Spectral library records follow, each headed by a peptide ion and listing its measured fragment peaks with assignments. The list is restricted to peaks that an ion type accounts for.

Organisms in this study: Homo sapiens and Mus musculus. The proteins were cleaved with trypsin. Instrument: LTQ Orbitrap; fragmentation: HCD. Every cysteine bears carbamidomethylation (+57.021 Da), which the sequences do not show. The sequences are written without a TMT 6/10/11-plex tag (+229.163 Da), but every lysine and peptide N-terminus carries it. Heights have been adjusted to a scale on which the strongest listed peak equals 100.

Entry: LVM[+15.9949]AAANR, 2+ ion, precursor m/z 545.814
112.087	1	immonium R-NH3
158.092	3	y1-NH3
175.119	12	y1
230.170	28	tag ion
272.135	5	y2-NH3
289.161	2	y2
315.259	9	a1
343.172	2	y3-NH3
343.254	14	b1
360.198	1	y3
414.209	1	y4-NH3
414.327	25	a2
431.235	2	y4
442.322	9	b2
502.273	5	y5
513.816	100	precursor-CH4SO++
525.359	5	b3-CH4SO
585.309	9	y6-CH4SO
589.357	2	b3
596.396	11	b4-CH4SO
660.394	3	b4
667.433	12	b5-CH4SO
684.377	13	y7-CH4SO
731.432	2	b5
738.470	6	b6-CH4SO
852.513	2	b7-CH4SO
Confidence: very high, 99%